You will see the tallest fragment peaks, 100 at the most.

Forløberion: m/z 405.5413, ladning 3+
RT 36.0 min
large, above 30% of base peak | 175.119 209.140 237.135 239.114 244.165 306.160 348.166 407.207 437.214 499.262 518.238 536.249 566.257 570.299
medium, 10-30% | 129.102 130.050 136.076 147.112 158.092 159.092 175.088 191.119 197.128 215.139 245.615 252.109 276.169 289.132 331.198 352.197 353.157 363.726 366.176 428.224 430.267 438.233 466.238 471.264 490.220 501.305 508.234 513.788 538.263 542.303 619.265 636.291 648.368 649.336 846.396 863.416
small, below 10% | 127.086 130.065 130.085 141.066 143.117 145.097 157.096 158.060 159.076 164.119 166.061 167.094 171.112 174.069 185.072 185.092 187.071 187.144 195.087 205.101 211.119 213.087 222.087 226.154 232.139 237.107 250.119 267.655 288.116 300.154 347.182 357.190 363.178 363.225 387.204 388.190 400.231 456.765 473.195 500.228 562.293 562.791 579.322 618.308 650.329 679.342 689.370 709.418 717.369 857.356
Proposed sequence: LTHNLQWM[+15.9949]R
Estimated confidence: 75%
Other possibilities: LTHNLQW[+15.9949]MR (25%)
The peaks do not settle the modification site.
Protein's organism: Cupriavidus metallidurans
Measured neutral mass: 1213.602 Da
Annotation (top candidate): y1 at 175.119; y3 at 508.234; y4 at 636.291; y6 at 863.416; b2 at 215.139; b3 at 352.197; b4 at 466.238; b5 at 579.322; y1-NH3 at 158.092; y3-H2O at 490.220; y4-NH3 at 619.265; y6-NH3 at 846.396; b2-H2O at 197.128; b5-NH3 at 562.293; b6-H2O at 689.370; b7-H2O 2+ at 438.233; a2 at 187.144; internal THN at 353.157; W immonium at 159.092

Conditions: This sample is of Cupriavidus metallidurans CH34 origin. Digestion protease: trypsin. Instrument: Orbitrap Exploris 480, HCD.